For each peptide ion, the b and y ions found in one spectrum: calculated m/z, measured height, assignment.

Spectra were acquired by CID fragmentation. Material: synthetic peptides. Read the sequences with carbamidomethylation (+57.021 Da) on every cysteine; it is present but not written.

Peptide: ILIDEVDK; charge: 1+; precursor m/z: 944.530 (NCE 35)
340.2595 [13] b3; 361.2082 [43] y3; 455.2864 [36] b4; 490.2508 [100] y4; 584.3290 [40] b5; 605.2777 [66] y5
683.3974 [50] b6; 718.3618 [97] y6; 798.4244 [81] b7; 831.4458 [65] y7

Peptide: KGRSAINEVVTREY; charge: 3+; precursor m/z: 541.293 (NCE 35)
182.0812 [3] y1; 284.6399 [1] y4++; 307.1927 [3] b6++; 334.1741 [4] y5++; 342.2248 [3] b3; 364.2141 [8] b7++
383.7083 [2] y6++; 428.7354 [29] b8++; 429.2568 [9] b4; 448.2296 [2] y7++; 467.2249 [7] y3; 478.2696 [56] b9++
500.2939 [2] b5; 505.2511 [4] y8++; 527.8038 [17] b10++; 568.2725 [45] y4; 578.3276 [2] b11++; 597.3117 [2] y10++
613.3780 [12] b6; 656.3782 [8] b12++; 667.3409 [100] y5; 720.8995 [15] b13++; 727.4210 [4] b7; 747.3890 [22] y13++
766.4094 [28] y6; 856.4636 [6] b8; 895.4520 [7] y7; 955.5320 [3] b9; 1009.4949 [2] y8

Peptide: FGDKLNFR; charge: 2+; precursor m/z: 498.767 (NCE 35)
175.1190 [5] y1; 205.0972 [6] b2; 320.1241 [15] b3; 322.1874 [13] y2; 339.2083 [31] y5++; 396.7218 [35] y6++
425.2325 [70] y7++; 436.2303 [56] y3; 448.2191 [16] b4; 549.3143 [100] y4; 561.3031 [15] b5; 675.3461 [6] b6
677.4093 [25] y5; 792.4363 [14] y6; 822.4145 [7] b7; 849.4577 [8] y7

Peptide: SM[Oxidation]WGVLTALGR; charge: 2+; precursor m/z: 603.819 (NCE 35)
175.1190 [1] y1; 232.1404 [18] y2; 235.0747 [22] b2; 259.1583 [1] y5++; 315.7003 [3] y6++; 345.2245 [21] y3
365.2345 [3] y7++; 416.2616 [30] y4; 421.1540 [19] b3; 478.1755 [15] b4; 486.7849 [11] y9++; 517.3093 [59] y5
560.3026 [14] y10++; 577.2439 [58] b5; 630.3933 [100] y6; 690.3279 [23] b6; 729.4617 [21] y7; 786.4832 [53] y8
791.3756 [23] b7; 862.4128 [10] b8; 972.5625 [95] y9; 975.4968 [18] b9; 1032.5183 [4] b10

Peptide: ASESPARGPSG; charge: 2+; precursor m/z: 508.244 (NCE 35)
159.0764 [4] b2; 260.1241 [3] y3; 288.1190 [4] b3; 317.1456 [15] y4; 321.1719 [12] y7++; 364.6879 [3] y8++
375.1510 [26] b4; 378.6854 [1] b8++; 427.2118 [6] b9++; 429.2092 [32] y9++; 470.7278 [38] b10++; 472.2038 [9] b5
473.2467 [15] y5; 543.2409 [5] b6; 544.2838 [6] y6; 641.3365 [100] y7; 699.3420 [17] b7; 728.3686 [43] y8
756.3635 [6] b8; 857.4112 [9] y9

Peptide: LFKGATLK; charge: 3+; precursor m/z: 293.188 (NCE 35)
130.6021 [2] y2++; 147.1128 [2] y1; 181.1259 [1] y3++; 245.1552 [3] y5++; 259.1603 [2] b5++; 260.1969 [2] y2
261.1598 [2] b2; 309.2027 [7] y6++; 309.6841 [3] b6++; 361.2445 [3] y3; 382.7369 [100] y7++; 489.3031 [4] y5